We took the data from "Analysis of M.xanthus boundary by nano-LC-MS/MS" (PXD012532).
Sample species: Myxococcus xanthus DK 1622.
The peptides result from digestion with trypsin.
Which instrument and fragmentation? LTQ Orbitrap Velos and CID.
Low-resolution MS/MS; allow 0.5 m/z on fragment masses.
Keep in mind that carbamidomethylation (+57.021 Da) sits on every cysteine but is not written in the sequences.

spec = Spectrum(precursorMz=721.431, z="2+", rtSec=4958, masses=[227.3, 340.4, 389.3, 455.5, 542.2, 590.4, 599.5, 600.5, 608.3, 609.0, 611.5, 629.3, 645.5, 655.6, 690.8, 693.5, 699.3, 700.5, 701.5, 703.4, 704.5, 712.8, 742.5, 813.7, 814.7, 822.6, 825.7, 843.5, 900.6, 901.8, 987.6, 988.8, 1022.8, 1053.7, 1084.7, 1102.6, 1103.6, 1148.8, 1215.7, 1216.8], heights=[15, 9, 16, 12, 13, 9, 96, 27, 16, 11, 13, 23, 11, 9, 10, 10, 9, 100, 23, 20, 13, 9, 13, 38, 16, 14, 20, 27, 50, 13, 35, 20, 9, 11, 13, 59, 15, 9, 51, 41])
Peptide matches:
1. ILLDSSLTPIIEK - 0.99
Molecular formula: C66H116N14O21; Calculated monoisotopic mass: 1440.8439 Da; Bonds covered: 8 of 12; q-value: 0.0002; Source protein: HD domain protein (MXAN_5950, Q1CZT6); Taxon: Myxococcus xanthus; Neutral mass: 1440.847 Da
Peak annotations:
mz,ion
700.5,y6
599.5,y5
1102.6,y10
1215.7,y11
900.6,y8
1216.8,y11 13C
813.7,y7
987.6,y9
843.5,b8
600.5,y5 13C
701.5,y6 13C
629.3,b6
988.8,y9 13C
389.3,y3
608.3,y11++
814.7,y7 13C
227.3,b2
1103.6,y10 13C
542.2,b5
1084.7,y10-H2O
742.5,b7
901.8,y8 13C
1053.7,b10
1148.8,b11-H2O
712.8,parent-H2O++
340.4,b3